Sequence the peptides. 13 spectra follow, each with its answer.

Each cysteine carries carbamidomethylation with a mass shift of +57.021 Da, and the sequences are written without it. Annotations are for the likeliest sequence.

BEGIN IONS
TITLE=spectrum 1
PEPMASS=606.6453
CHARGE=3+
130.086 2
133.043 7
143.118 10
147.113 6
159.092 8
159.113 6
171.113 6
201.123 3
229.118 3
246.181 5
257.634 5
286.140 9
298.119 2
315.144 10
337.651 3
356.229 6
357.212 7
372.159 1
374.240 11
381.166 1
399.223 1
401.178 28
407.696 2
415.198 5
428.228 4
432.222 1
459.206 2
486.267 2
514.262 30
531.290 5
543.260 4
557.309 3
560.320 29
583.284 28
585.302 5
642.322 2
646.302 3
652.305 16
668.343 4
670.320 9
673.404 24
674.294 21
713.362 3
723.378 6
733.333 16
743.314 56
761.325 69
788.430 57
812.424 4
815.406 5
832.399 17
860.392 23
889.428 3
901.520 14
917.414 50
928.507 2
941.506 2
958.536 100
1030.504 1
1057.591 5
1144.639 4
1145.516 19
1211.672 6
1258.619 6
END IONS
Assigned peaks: 130.086 [y1-NH3] | 133.043 [imm(C(cam))] | 143.118 [internal GL-CO] | 147.113 [y1] | 159.092 [imm(W)] | 171.113 [internal GL] | 201.123 [internal LD-CO] | 229.118 [internal LD] | 246.181 [y2] | 257.634 [b4 2+] | 286.140 [internal GLD] | 315.144 [internal WQ] | 337.651 [b5 2+] | 356.229 [y3-H2O] | 357.212 [y3-NH3] | 372.159 [b6-H2O 2+] | 374.240 [y3] | 381.166 [b6 2+] | 399.223 [internal GLDL] | 401.178 [b3] | 415.198 [internal DLW] | 428.228 [internal LWQ] | 459.206 [b8 2+] | 486.267 [a4] | 514.262 [b4] | 543.260 [internal DLWQ] | 560.320 [y4] | 646.302 [a5] | 673.404 [y5] | 674.294 [b5] | 733.333 [a6] | 743.314 [b6-H2O] | 761.325 [b6] | 788.430 [y6] | 832.399 [a7] | 860.392 [b7] | 901.520 [y7] | 917.414 [b8] | 941.506 [y8-NH3] | 958.536 [y8] | 1030.504 [b9] | 1144.639 [y10] | 1145.516 [b10] | 1258.619 [b11]
Peptide candidates: {"RDELCSVGLDLWQVK": "confident, 99%"}
Calculated monoisotopic mass: 1816.9142 Da
Precursor mass error: -0.1 ppm
Intensity explained: 86%
Bonds covered: 12 of 14
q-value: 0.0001
From protein: Calreticulin (LOC113502294, A0A7E5WGW4)
Protein positions: 308-322
Order not shown by the fragments: R1-E3

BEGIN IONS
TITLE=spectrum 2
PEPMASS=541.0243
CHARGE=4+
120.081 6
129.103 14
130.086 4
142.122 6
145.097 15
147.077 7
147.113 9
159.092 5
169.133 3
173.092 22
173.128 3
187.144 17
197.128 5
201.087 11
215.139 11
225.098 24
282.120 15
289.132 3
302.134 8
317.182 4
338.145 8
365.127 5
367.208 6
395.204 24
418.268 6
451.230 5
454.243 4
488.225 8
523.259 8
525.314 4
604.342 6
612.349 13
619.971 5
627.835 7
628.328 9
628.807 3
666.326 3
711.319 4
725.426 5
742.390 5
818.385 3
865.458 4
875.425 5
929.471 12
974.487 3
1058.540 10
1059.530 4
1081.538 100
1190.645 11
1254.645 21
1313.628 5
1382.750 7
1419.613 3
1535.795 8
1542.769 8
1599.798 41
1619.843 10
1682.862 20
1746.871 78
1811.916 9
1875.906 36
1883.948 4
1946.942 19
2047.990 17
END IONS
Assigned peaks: 120.081 [imm(F)] | 129.103 [y1-H2O] | 130.086 [y1-NH3] | 145.097 [internal TA-CO] | 147.113 [y1] | 173.092 [internal TA] | 187.144 [a2] | 197.128 [b2-H2O] | 201.087 [internal AE] | 215.139 [b2] | 225.098 [internal SH] | 289.132 [internal CK] | 302.134 [internal TAE] | 365.127 [internal FGC] | 525.314 [y4] | 612.349 [y5] | 627.835 [y11 2+] | 725.426 [y6] | 929.471 [y8] | 1058.540 [y9] | 1190.645 [y11-CH4SO] | 1254.645 [y11] | 1382.750 [y12] | 1419.613 [b13-NH3] | 1535.795 [y14-CH4SO] | 1542.769 [y13] | 1599.798 [y14] | 1682.862 [y15-CH4SO] | 1746.871 [y15] | 1811.916 [y16-CH4SO] | 1875.906 [y16] | 1946.942 [y17] | 2047.990 [y18]
Peptide candidates: {"ITAEFGCKPVEGM(ox)LSHQLK": "confident, 99%"}
Calculated monoisotopic mass: 2160.0707 Da
Precursor mass error: -1.2 ppm
Intensity explained: 63%
Bonds covered: 14 of 18
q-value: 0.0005
From protein: Proliferation-associated protein 2G4 (LOC113500761, A0A7E5W9Y2)
Protein positions: 169-187
Order not shown by the fragments: P9-V10, G12-M13, H16-L18

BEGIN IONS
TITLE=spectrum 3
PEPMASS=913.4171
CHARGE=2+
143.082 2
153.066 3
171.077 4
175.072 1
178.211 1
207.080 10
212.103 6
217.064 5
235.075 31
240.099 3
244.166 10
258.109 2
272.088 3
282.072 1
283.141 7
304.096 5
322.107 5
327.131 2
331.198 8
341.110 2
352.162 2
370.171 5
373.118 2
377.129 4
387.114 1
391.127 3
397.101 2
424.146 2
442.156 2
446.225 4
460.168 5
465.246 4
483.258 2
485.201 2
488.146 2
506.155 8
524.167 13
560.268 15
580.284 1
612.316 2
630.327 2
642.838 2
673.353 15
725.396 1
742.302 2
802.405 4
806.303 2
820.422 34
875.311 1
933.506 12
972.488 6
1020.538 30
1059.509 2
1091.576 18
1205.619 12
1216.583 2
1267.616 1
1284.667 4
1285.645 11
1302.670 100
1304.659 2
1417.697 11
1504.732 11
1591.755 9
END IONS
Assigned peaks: 171.077 [b2-CH4SO] | 175.072 [internal SS] | 207.080 [a2] | 212.103 [internal PN] | 217.064 [b2-H2O] | 235.075 [b2] | 244.166 [y2] | 258.109 [b3-CH4SO] | 283.141 [internal PNA] | 304.096 [b3-H2O] | 322.107 [b3] | 327.131 [internal DPN] | 331.198 [y3] | 370.171 [internal PNAS] | 377.129 [internal SSSD] | 391.127 [b4-H2O] | 446.225 [y4] | 460.168 [b5-CH4SO] | 483.258 [internal PNASI] | 506.155 [b5-H2O] | 524.167 [b5] | 560.268 [y5] | 630.327 [internal PNASIF] | 642.838 [y12-H2O 2+] | 673.353 [y6] | 742.302 [b8-CH4SO] | 802.405 [y7-H2O] | 806.303 [b8] | 820.422 [y7] | 933.506 [y8] | 1020.538 [y9] | 1091.576 [y10] | 1205.619 [y11] | 1284.667 [y12-H2O] | 1285.645 [y12-NH3] | 1302.670 [y12] | 1417.697 [y13] | 1504.732 [y14] | 1591.755 [y15]
Peptide candidates: {"M(ox)SSSDPNASIFLNDSPK": "confident, 99%"}
Calculated monoisotopic mass: 1824.8200 Da
Precursor mass error: -0.2 ppm
Intensity explained: 89%
Bonds covered: 14 of 16
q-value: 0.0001
From protein: Tryptophan--tRNA ligase, cytoplasmic (LOC113498613, A0A7E5W1V2)
Protein positions: 285-301
Order not shown by the fragments: M1-S2, P16-K17

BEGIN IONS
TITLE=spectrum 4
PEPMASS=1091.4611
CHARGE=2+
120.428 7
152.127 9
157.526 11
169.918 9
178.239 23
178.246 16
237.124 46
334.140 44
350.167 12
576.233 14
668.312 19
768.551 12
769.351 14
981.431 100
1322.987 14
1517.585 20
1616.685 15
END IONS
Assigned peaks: 237.124 [a2] | 334.140 [b3-H2O] | 350.167 [internal YSV] | 668.312 [y5] | 769.351 [y6] | 981.431 [y8] | 1517.585 [y12] | 1616.685 [y13]
Peptide candidates: {"TYSVDVDEYEPDTFDCVK": "probable, 90%"}
Calculated monoisotopic mass: 2180.9096 Da
Precursor mass error: -0.9 ppm
Intensity explained: 70%
Bonds covered: 5 of 17
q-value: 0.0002
From protein: Renin receptor (LOC113496332, A0A7E5VSQ5)
Protein positions: 101-118
Order not shown by the fragments: T1-D5, D7-E10, P11-D12, F14-K18

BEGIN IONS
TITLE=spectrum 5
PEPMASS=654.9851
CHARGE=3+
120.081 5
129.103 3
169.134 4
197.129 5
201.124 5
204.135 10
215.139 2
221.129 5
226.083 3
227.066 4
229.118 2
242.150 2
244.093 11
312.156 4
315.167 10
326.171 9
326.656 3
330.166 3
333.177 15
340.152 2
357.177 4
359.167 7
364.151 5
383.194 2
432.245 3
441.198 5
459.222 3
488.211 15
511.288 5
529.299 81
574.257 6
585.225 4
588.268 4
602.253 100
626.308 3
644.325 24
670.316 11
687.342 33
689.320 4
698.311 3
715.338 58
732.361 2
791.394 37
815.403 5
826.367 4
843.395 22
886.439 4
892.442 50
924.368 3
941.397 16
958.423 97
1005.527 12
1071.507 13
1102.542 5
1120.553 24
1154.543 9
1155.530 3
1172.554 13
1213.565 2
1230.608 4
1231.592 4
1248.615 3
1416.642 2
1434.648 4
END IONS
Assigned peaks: 120.081 [imm(F)] | 129.103 [y1-H2O] | 169.134 [internal PV-CO] | 197.129 [internal PV] | 201.124 [internal DL-CO] | 204.135 [y2] | 215.139 [internal LT] | 226.083 [internal EN-H2O] | 229.118 [internal DL] | 242.150 [internal IQ] | 244.093 [internal EN] | 312.156 [internal DPV] | 315.167 [y3-H2O] | 326.171 [internal PVE] | 330.166 [internal DLT] | 333.177 [y3] | 357.177 [internal ENI] | 359.167 [b3] | 364.151 [internal TFD] | 383.194 [internal PVEG] | 432.245 [y4] | 441.198 [internal DPVE] | 459.222 [internal FDPV] | 488.211 [b4] | 511.288 [y5-H2O] | 529.299 [y5] | 574.257 [a5] | 585.225 [b5-NH3] | 602.253 [b5] | 644.325 [y6] | 687.342 [a6] | 698.311 [b6-NH3] | 715.338 [b6] | 791.394 [y7] | 815.403 [a7] | 826.367 [b7-NH3] | 843.395 [b7] | 892.442 [y8] | 941.397 [b8-NH3] | 958.423 [b8] | 1005.527 [y9] | 1071.507 [b9] | 1102.542 [y10-H2O] | 1120.553 [y10] | 1154.543 [b10-H2O] | 1155.530 [b10-NH3] | 1172.554 [b10] | 1230.608 [y11-H2O] | 1231.592 [y11-NH3] | 1248.615 [y11] | 1416.642 [b12-H2O] | 1434.648 [b12]
Peptide candidates: {"RSDENIQDLTFDPVEGK": "confident, 99%"}
Calculated monoisotopic mass: 1961.9330 Da
Precursor mass error: +0.2 ppm
Intensity explained: 94%
Bonds covered: 13 of 16
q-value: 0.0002
Order not shown by the fragments: R1-D3, G16-K17

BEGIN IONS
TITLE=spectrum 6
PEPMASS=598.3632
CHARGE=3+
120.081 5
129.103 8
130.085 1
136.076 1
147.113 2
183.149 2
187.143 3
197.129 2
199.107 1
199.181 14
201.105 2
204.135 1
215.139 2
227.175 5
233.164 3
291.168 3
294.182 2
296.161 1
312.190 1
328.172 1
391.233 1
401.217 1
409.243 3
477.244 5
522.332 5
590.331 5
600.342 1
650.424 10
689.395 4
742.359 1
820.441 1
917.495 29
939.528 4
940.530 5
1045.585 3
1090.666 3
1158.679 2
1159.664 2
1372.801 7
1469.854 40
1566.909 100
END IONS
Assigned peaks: 129.103 [y1-H2O] | 130.085 [y1-NH3] | 147.113 [y1] | 187.143 [internal TI-CO] | 197.129 [internal TI-H2O] | 199.107 [internal PT] | 199.181 [a2] | 204.135 [y2] | 215.139 [internal TI] | 227.175 [b2] | 291.168 [y3] | 294.182 [internal PTI-H2O] | 296.161 [internal PPT] | 312.190 [internal PTI] | 328.172 [internal PMV] | 409.243 [internal LPPT] | 477.244 [y4] | 522.332 [b5] | 590.331 [y5] | 650.424 [internal PPTILK] | 689.395 [y6] | 820.441 [y7] | 917.495 [y8] | 1045.585 [y9] | 1158.679 [y10] | 1372.801 [y12] | 1469.854 [y13] | 1566.909 [y14]
Peptide candidates: {"LLPPTILKPMVLWSGK": "confident, 99%"}
Calculated monoisotopic mass: 1792.0685 Da
Precursor mass error: -0.4 ppm
Intensity explained: 89%
Bonds covered: 14 of 15
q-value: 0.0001
From protein: DNA-directed RNA polymerase subunit (LOC113498815, A0A7E5W2L6)
Protein positions: 645-660
Order not shown by the fragments: none

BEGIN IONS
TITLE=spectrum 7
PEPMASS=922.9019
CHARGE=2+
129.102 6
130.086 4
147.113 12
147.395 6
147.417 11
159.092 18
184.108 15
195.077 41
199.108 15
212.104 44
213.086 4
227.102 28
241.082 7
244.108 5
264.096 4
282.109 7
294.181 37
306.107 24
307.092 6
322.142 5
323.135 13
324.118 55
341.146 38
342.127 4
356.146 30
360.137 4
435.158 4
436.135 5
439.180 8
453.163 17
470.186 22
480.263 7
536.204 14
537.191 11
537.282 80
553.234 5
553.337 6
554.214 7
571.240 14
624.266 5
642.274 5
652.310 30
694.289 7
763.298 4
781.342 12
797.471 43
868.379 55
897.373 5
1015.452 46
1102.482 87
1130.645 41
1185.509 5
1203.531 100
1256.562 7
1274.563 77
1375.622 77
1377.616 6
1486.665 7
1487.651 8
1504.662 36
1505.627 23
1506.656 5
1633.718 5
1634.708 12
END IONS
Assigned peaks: 129.102 [y1-H2O] | 130.086 [y1-NH3] | 147.113 [y1] | 159.092 [imm(W)] | 184.108 [a2] | 195.077 [b2-NH3] | 199.108 [internal PE-CO] | 212.104 [b2] | 227.102 [internal PE] | 244.108 [internal GW] | 294.181 [y2] | 322.142 [internal SFS] | 323.135 [b3-H2O] | 324.118 [b3-NH3] | 341.146 [b3] | 356.146 [internal PEE] | 453.163 [b4-NH3] | 470.186 [b4] | 480.263 [y3] | 537.282 [y4] | 554.214 [b5-NH3] | 571.240 [b5] | 624.266 [b6-H2O] | 642.274 [b6] | 652.310 [y5] | 781.342 [y6] | 868.379 [y7] | 1015.452 [y8] | 1102.482 [y9] | 1185.509 [y10-H2O] | 1203.531 [y10] | 1256.562 [y11-H2O] | 1274.563 [y11] | 1375.622 [y12] | 1486.665 [y13-H2O] | 1487.651 [y13-NH3] | 1504.662 [y13] | 1633.718 [y14]
Peptide candidates: {"NPEETATSFSEDGWFK": "confident, 99%"}
Calculated monoisotopic mass: 1843.7901 Da
Precursor mass error: -0.4 ppm
Intensity explained: 79%
Bonds covered: 14 of 15
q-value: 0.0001
From protein: Luciferin 4-monooxygenase-like (LOC113493425, A0A7E5VFZ4)
Protein positions: 393-408
Order not shown by the fragments: N1-P2

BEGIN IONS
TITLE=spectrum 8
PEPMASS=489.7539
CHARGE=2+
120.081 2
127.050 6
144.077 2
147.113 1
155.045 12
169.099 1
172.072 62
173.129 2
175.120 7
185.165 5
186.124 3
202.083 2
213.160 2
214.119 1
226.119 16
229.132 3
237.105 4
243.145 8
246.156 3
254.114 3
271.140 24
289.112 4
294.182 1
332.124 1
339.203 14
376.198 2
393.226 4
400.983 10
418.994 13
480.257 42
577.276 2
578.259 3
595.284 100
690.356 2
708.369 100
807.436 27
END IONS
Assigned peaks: 120.081 [imm(F)] | 144.077 [a2] | 155.045 [b2-NH3] | 172.072 [b2] | 175.120 [y1] | 185.165 [internal VL-CO] | 186.124 [internal NV-CO] | 213.160 [internal VL] | 214.119 [internal NV] | 229.132 [y2-NH3] | 243.145 [a3] | 246.156 [y2] | 254.114 [b3-NH3] | 271.140 [b3] | 376.198 [y3-NH3] | 393.226 [y3] | 480.257 [y4] | 577.276 [y5-H2O] | 578.259 [y5-NH3] | 595.284 [y5] | 690.356 [y6-H2O] | 708.369 [y6] | 807.436 [y7]
Peptide candidates: {"GNVLDSFAR": "confident, 99%"}
Calculated monoisotopic mass: 977.4930 Da
Precursor mass error: +0.2 ppm
Intensity explained: 85%
Bonds covered: 7 of 8
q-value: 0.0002
Order not shown by the fragments: G1-N2

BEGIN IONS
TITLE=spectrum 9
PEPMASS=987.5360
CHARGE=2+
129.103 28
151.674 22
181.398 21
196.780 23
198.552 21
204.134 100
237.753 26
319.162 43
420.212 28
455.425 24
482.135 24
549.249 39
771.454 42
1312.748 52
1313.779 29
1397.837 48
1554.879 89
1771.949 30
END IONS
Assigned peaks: 129.103 [y1-H2O] | 204.134 [y2] | 319.162 [y3] | 420.212 [y4] | 549.249 [y5] | 771.454 [b7] | 1312.748 [b13] | 1554.879 [b15]
Peptide candidates: {"TRVPFAVVGANTVIETDGK": "probable, 90%"}
Calculated monoisotopic mass: 1973.0582 Da
Precursor mass error: -0.4 ppm
Intensity explained: 61%
Bonds covered: 6 of 18
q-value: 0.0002
From protein: Septin-7 isoform X1 (LOC113496464, A0A7E5VT68)
Protein positions: 488-506
Order not shown by the fragments: T1-V7, V8-V13, G18-K19

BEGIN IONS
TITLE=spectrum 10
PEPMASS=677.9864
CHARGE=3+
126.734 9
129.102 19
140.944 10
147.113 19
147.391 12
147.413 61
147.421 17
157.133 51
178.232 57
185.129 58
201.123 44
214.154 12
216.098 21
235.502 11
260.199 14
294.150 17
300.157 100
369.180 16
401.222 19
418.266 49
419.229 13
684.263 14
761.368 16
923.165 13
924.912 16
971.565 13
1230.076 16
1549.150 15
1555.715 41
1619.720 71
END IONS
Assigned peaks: 129.102 [y1-H2O] | 147.113 [y1] | 157.133 [a2] | 185.129 [b2] | 294.150 [y2] | 300.157 [b3] | 684.263 [y5] | 1555.715 [y13-CH4SO] | 1619.720 [y13]
Peptide candidates: {"LADISQLQNEHVCTEM(ox)K": "probable, 90%"}
Calculated monoisotopic mass: 2030.9401 Da
Precursor mass error: -1.4 ppm
Intensity explained: 46%
Bonds covered: 6 of 16
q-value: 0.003
From protein: Protein lava lamp-like (LOC113508037, A0A7E5X0V2)
Protein positions: 688-704
Order not shown by the fragments: L1-A2, S5-V12, C13-E15

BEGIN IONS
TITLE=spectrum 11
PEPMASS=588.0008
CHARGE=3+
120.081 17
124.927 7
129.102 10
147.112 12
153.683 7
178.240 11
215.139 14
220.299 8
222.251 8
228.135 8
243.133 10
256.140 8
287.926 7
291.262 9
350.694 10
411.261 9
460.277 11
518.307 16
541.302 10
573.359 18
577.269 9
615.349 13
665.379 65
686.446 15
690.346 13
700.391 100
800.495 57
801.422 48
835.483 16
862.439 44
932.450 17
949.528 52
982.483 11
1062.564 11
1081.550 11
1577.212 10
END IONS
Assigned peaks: 120.081 [imm(F)] | 129.102 [y1-H2O] | 147.112 [y1] | 228.135 [internal NL] | 350.694 [y6 2+] | 518.307 [b4] | 665.379 [b5] | 700.391 [y6] | 835.483 [b7] | 949.528 [b8]
Peptide candidates: {"RYVVFLGNLPLDIDK": "probable, 90%"}
Calculated monoisotopic mass: 1760.9825 Da
Precursor mass error: -1.1 ppm
Intensity explained: 44%
Bonds covered: 6 of 14
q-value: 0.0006
From protein: Nucleolar protein 6-like (LOC113504068, A0A7E5WP85)
Protein positions: 200-214
Order not shown by the fragments: R1-V4, L6-G7, P10-D14

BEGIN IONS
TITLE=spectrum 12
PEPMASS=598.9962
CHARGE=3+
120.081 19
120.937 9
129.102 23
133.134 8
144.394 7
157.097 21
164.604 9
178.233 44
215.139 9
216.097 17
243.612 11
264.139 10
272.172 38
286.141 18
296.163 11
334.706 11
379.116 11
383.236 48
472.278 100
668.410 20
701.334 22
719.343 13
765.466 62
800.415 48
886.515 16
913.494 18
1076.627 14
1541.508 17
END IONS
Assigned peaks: 120.081 [imm(F)] | 215.139 [internal IT] | 216.097 [b2] | 272.172 [y2] | 296.163 [internal TPP] | 334.706 [y6 2+] | 383.236 [y7 2+] | 668.410 [y6] | 701.334 [b7-H2O] | 719.343 [b7] | 765.466 [y7] | 1076.627 [y10]
Peptide candidates: {"SQSPFTAPITPPVVTPR": "probable, 90%"}
Calculated monoisotopic mass: 1793.9676 Da
Precursor mass error: -0.5 ppm
Intensity explained: 43%
Bonds covered: 5 of 16
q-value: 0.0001
Order not shown by the fragments: S1-Q2, S3-A7, P8-T10, P12-T15, P16-R17

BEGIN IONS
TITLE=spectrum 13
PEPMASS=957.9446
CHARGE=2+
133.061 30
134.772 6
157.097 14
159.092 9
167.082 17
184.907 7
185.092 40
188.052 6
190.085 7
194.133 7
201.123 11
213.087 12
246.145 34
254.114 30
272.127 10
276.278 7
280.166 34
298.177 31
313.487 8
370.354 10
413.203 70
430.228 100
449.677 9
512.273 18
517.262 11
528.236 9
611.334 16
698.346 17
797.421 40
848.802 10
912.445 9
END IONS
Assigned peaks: 133.061 [y1] | 157.097 [internal PS-CO] | 159.092 [imm(W)] | 167.082 [internal PS-H2O] | 185.092 [internal PS] | 201.123 [internal SI] | 246.145 [y2] | 254.114 [internal SPS-H2O] | 272.127 [internal SPS] | 280.166 [internal PSI-H2O] | 298.177 [internal PSI] | 413.203 [y4-NH3] | 430.228 [y4] | 512.273 [internal PSIDV] | 517.262 [y5] | 698.346 [b6] | 797.421 [b7]
Peptide candidates: {"WPSIDVVWDDGQSPSLN": "probable, 90%"}
Calculated monoisotopic mass: 1913.8796 Da
Precursor mass error: -2.6 ppm
Intensity explained: 81%
Bonds covered: 6 of 16
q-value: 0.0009
From protein: Ubiquitin carboxyl-terminal hydrolase MINDY (LOC113493696, A0A7E5VGQ2)
Protein positions: 440-456
Order not shown by the fragments: W1-V6, W8-Q12, P14-S15

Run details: Species in the dataset: Spodoptera frugiperda and Trichoplusia ni. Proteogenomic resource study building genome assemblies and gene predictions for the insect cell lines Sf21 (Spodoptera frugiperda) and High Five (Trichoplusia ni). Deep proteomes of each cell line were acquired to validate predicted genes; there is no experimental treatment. Protein digestion was performed with trypsin. These are deconvoluted peaks, so an ion of higher charge, the precursor included, can appear at its 1+ m/z.